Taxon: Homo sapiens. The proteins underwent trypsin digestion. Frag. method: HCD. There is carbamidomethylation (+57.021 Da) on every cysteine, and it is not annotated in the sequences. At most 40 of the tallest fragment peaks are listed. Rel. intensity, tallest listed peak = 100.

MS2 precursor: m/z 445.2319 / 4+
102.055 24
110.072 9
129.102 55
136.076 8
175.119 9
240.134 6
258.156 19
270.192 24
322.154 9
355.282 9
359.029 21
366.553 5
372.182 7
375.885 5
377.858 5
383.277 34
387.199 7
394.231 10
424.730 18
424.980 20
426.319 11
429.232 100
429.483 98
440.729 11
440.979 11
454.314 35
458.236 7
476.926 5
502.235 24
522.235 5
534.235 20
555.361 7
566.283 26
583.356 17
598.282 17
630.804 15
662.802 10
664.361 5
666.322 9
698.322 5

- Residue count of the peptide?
  Length: 14 residues.

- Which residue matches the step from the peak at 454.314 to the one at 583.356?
  The observed gap, 129.042, agrees with the residue mass of glutamate (E), 129.043.

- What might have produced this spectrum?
  RLLAEKEREMAEM(+15.99)R [high, 99%]

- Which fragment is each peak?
  y1 175.119
y2 322.154
y4 522.235
y8^2+ 534.235
y9^2+ 598.282
y10^2+ 662.802
y11^2+ 698.322
b2 270.192
b3 383.277
b4 454.314
b5 583.356
b9^3+ 375.885
b11^2+ 664.361
y2-CH4SO 258.156
y3-CH4SO 387.199
y4-CH4SO 458.236
y8-CH4SO^2+ 502.235
y9-CH4SO^2+ 566.283
y10-CH4SO^2+ 630.804
y11-CH4SO^2+ 666.322
a3 355.282
a4 426.319
a5 555.361
precursor-CH4SO^4+ 429.232
precursor-H2O^4+ 440.729
precursor-NH3^4+ 440.979
immonium E 102.055
precursor-CH4SO^4+ iso1 429.483